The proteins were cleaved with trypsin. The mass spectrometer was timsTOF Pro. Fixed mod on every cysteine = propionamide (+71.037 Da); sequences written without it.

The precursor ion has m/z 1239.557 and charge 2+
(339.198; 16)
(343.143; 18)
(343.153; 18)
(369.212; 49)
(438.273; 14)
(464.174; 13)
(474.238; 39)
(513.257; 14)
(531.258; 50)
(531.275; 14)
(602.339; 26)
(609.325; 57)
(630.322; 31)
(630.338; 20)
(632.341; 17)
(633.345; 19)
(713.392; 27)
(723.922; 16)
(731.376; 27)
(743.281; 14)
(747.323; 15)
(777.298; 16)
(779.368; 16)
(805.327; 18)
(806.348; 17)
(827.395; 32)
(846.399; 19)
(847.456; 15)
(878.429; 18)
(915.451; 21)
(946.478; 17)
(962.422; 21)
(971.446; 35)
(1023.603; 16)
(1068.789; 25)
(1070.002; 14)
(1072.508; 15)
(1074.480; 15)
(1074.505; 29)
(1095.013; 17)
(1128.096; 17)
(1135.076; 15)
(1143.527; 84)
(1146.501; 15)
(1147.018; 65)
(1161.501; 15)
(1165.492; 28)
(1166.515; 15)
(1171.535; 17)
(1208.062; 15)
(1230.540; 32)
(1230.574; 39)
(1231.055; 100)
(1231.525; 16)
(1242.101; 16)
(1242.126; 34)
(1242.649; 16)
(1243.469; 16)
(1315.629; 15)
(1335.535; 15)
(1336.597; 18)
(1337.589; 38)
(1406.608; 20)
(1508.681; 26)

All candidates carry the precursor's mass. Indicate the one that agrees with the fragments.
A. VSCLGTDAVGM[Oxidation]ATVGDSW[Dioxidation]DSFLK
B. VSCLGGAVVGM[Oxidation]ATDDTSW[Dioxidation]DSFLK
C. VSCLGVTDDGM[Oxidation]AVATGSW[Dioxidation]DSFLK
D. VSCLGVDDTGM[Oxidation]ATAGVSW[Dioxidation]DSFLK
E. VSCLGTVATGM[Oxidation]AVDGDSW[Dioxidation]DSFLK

Answer: C (VSCLGVTDDGM[Oxidation]AVATGSW[Dioxidation]DSFLK). A count of matched b and y ions gives 6 for A, 5 for B, 13 for C, 8 for D and 6 for E.

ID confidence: 0.85
Fragment annotation: 343.143 -> b3-H2O | 464.174 -> int TGSW[Dioxidation] | 474.238 -> b4 | 513.257 -> b5-H2O | 531.258 -> b5 | 609.325 -> y5 | 630.322 -> b6 | 731.376 -> b7 | 827.395 -> y6 | 846.399 -> b8 | 971.446 -> y8 | 1072.508 -> y9 | 1143.527 -> y10 | 1146.501 -> y21^2 | 1165.492 -> b11 | 1230.540 -> precursor-H2O^2 | 1231.055 -> precursor-NH3^2 | 1406.608 -> b14